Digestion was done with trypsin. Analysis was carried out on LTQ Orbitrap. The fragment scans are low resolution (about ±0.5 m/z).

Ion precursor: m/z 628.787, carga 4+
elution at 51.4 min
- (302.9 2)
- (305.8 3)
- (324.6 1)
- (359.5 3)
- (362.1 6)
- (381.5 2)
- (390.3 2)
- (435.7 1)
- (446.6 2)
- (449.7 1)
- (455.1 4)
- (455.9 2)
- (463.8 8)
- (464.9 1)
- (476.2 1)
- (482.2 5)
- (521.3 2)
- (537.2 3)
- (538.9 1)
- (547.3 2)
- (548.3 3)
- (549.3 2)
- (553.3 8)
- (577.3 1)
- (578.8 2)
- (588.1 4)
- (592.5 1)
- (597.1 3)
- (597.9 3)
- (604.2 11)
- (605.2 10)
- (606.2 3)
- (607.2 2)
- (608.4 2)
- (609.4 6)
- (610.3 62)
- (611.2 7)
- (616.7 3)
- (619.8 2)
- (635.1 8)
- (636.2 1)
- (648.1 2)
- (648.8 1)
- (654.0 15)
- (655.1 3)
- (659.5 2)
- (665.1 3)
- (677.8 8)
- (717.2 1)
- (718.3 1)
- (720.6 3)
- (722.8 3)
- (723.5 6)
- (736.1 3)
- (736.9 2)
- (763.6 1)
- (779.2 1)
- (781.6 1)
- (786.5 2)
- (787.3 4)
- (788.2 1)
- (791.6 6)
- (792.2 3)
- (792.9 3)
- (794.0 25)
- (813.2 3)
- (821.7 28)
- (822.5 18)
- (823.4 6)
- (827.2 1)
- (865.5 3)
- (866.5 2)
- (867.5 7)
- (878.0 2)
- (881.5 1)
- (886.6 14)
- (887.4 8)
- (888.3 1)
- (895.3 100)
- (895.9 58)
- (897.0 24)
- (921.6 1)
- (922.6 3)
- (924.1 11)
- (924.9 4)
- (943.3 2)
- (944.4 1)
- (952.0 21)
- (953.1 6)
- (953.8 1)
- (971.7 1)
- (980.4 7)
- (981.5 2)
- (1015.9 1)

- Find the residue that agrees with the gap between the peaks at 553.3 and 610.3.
  Observed 57.0, residue mass 57.0, matched to glycine (G).

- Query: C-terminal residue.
  Residue: lysine (K).

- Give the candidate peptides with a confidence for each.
    VHNDAQNFDYDHDAFLGAEEAK(+6.02), probability 99%

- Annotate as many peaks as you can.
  {"463.8": "b8^2", "482.2": "y4", "537.2": "b5", "553.3": "y5", "610.3": "y6", "611.2": "y6+i", "635.1": "b16^3", "677.8": "b18^3", "723.5": "y7", "794.0": "y14^2", "821.7": "b14^2", "867.5": "y15^2", "886.6": "b15-18^2", "895.3": "b15^2", "952.0": "b16^2"}

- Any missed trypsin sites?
  No.